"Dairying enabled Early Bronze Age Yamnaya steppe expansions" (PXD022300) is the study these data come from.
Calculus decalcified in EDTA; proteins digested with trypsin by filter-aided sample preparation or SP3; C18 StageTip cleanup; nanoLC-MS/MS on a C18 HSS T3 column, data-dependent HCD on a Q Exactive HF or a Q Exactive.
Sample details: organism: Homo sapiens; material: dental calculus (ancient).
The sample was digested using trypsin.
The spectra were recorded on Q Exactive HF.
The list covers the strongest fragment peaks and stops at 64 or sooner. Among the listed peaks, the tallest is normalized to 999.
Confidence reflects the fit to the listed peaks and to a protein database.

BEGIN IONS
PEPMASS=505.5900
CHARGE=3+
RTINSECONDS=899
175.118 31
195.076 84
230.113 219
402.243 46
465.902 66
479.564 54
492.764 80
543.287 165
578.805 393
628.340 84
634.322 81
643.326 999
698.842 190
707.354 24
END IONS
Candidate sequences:
1) TQEATARQ(deam)PEVAGR - very likely, 95%
Error: -0.2 ppm
Explained intensity: 92%
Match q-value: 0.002
Fragment matches:
m/z 175.12: y1
m/z 230.11: b2
m/z 402.24: y4
m/z 492.76: y9++
m/z 543.29: y10++
m/z 578.81: y11++
m/z 628.34: y6
m/z 634.32: y12-H2O++
m/z 643.33: y12++
m/z 698.84: y13-NH3++
m/z 707.35: y13++